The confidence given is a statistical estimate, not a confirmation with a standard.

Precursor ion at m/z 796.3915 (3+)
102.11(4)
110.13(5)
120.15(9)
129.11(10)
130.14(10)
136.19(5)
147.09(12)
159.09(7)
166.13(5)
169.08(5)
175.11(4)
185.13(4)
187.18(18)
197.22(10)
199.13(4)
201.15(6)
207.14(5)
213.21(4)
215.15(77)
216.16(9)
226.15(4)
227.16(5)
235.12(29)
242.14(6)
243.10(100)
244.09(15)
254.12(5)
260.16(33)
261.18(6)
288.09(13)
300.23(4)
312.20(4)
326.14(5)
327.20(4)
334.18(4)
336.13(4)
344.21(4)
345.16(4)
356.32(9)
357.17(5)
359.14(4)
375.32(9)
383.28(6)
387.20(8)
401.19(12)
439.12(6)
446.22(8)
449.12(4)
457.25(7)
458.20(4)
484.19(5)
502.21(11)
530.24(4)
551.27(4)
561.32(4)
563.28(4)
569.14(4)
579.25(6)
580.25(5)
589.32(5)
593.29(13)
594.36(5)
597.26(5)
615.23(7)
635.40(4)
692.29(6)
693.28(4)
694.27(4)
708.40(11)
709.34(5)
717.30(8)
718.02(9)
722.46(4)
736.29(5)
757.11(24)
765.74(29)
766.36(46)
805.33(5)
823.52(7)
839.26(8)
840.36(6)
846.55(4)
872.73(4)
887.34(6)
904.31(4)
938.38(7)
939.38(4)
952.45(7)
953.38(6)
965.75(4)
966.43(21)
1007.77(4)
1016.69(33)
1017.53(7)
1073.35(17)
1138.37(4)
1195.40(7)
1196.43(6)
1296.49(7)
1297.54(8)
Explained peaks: y1 +K at 147.09, y2 +L at 260.16, y3 +D at 375.32, y4 +A at 446.22, y5 +F at 593.29, y6 +D at 708.40, y7 +M at 839.26, y8 +I at 952.45, y12^2 at 717.30, y13^2 +P at 766.36, y14^2 +D at 823.52, y17^2 +GEV at 966.43, y18^2 +T at 1016.69, y19^2 +I at 1073.35, b2 +LE at 243.10, b3 +I at 356.32, b4 +T at 457.25, y1-18 at 129.11, y2-18 at 242.14, a2 at 215.15, immonium H at 110.13, immonium F at 120.15, immonium W at 159.09, y5 isotope at 594.36
Leading candidate: LEITGEVDPHTGWIMDFADLK
How sure: 0.99
Formula: C108H163N25O34S
Calculated monoisotopic mass: 2386.1515 Da
Bond coverage: 14 of 20
Precursor neutral mass: 2386.153 Da
Order taken from the database: L1-E2, G5-V7, H10-W13

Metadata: The analysed material came from Salmonella phage SPN3US. Digest: trypsin. Data acquired on Orbitrap Fusion Lumos. Fragment m/z values are accurate only to about 0.5.